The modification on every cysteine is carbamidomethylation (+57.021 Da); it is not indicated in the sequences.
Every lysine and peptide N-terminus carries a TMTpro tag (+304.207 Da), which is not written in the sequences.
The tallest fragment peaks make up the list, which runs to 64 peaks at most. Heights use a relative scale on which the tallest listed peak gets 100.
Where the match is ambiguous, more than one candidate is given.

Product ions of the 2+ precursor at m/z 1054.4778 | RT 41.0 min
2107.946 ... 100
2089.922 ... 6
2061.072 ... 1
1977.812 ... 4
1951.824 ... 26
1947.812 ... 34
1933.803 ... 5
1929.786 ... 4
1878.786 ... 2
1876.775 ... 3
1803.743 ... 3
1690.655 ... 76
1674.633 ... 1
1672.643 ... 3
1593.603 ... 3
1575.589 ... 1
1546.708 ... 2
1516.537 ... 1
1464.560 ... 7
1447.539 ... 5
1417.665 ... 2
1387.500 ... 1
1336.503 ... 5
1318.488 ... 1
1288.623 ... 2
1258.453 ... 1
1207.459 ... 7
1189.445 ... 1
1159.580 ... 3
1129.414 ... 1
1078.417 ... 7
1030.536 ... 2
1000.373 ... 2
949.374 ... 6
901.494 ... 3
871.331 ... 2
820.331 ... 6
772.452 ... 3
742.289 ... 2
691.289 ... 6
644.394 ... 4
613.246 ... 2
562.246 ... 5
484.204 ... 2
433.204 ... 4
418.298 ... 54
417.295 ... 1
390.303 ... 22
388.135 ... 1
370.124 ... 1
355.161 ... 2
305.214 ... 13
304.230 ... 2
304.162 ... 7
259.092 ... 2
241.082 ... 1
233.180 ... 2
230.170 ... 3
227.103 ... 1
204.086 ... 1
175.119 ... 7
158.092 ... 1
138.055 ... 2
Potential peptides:
1. LPEQEEEEEEEEER - 0.99
Mods: only the fixed ones
Calculated mass: 2106.9402 Da
Cleavages seen: 13 of 13
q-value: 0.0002
Protein: Protein phosphatase 1F (Ppm1f, Q9WVR7)
Location: 97-110
Taxon: Rattus norvegicus
Matched peaks:
mz,ion
175.119,y1
304.162,y2
433.204,y3
562.246,y4
691.289,y5
820.331,y6
949.374,y7
1078.417,y8
1207.459,y9
1336.503,y10
1464.560,y11
1593.603,y12
1690.655,y13
418.298,b1
644.394,b3
772.452,b4
901.494,b5
1030.536,b6
1159.580,b7
1288.623,b8
1417.665,b9
1546.708,b10
158.092,y1-NH3
1189.445,y9-H2O
1318.488,y10-H2O
1447.539,y11-NH3
1575.589,y12-H2O
1672.643,y13-H2O
390.303,a1
2107.946,prec
227.103,internal PE
241.082,internal EE-H2O
259.092,internal EE
355.161,internal PEQ
370.124,internal EEE-H2O
388.135,internal EEE
484.204,internal PEQE
613.246,internal PEQEE
742.289,internal PEQEEE
305.214,intact tag

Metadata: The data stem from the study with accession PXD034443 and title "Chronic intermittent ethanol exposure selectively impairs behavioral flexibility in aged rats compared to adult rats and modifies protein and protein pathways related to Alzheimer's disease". The sample was taken from Rattus norvegicus. Sample conditions: material: hippocampus; time: aged (70 weeks old at start); tmt mix: ethanol gavage and water gavage rats; fraction: 21. The proteins had been digested by trypsin. The mass spectrometer was Q Exactive HF.